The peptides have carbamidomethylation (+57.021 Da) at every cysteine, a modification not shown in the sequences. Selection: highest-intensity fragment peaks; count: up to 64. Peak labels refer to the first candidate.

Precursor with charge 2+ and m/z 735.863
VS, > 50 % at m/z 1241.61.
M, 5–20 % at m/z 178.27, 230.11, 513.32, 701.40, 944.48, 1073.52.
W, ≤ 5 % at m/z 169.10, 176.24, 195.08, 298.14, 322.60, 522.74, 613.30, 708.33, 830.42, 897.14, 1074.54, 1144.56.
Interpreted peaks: 169.10 (int PA), 230.11 (b2), 298.14 (int PAE), 513.32 (y4), 701.40 (y6), 830.42 (y7), 944.48 (y8), 1073.52 (y9), 1144.56 (y10), 1241.61 (y11)
Best match: TQPAENESTPIQR 0.99
Modified residues: none; Monoisotopic mass: 1469.7110 Da; Intensity explained: 84%; Cleavages seen: 7 of 12; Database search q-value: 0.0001; Protein's organism: Mus musculus; Observed mass: 1469.711 Da; Order not fixed by the main ion series: T1-Q2, S8-T9, P10-R13

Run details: The biological material was derived from Mus musculus. The study asks which proteins interact with the deneddylase SENP8 in the mouse spermatogonial cell line GC-1. Flag-tagged SENP8 was overexpressed and pulled down with anti-Flag beads, and the pull-down was compared with a negative control pull-down by label-free LC-MS/MS. Recorded for this sample: strain: GC-1 spermatogonial cell line; material: cell lysate; genotype: Flag-SENP8 overexpression; extract: anti-Flag immunoprecipitation, in-gel digest. Proteolysis: trypsin. These spectra were measured on Orbitrap Fusion Lumos. These are deconvoluted peaks, so an ion of higher charge, the precursor included, can appear at its 1+ m/z.